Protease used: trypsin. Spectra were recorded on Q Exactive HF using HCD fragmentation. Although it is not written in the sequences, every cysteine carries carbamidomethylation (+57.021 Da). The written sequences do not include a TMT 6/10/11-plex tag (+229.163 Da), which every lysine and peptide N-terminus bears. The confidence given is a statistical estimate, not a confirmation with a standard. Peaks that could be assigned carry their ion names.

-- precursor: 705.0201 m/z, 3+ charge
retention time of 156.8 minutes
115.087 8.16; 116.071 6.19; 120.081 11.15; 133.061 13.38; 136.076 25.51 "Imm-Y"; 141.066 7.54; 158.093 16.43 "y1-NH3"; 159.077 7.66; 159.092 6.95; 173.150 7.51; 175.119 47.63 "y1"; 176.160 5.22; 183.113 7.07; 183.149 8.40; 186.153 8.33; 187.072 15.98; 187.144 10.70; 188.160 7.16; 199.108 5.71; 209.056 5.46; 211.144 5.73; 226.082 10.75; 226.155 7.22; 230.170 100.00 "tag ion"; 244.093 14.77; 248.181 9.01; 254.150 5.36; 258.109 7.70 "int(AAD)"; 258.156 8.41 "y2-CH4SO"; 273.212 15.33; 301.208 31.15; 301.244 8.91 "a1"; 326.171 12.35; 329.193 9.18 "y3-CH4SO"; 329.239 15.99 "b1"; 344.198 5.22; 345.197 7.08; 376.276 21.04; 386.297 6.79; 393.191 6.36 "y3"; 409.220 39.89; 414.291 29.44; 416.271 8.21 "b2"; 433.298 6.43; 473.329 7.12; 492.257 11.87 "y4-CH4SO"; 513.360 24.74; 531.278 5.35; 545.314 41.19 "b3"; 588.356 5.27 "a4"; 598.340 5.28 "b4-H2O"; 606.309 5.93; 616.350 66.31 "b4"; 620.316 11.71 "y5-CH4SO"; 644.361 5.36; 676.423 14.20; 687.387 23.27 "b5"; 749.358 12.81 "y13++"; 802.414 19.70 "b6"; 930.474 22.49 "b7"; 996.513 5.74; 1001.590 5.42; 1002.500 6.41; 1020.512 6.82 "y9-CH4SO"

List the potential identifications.
#1 VSEAADQVGTIEQYAM[Oxidation]R (very strong)

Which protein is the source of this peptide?
T-complex protein 1 subunit epsilon (EMIHUDRAFT_425718, R1E222), residues 445 to 461 (other genes whose proteins hold it: 1).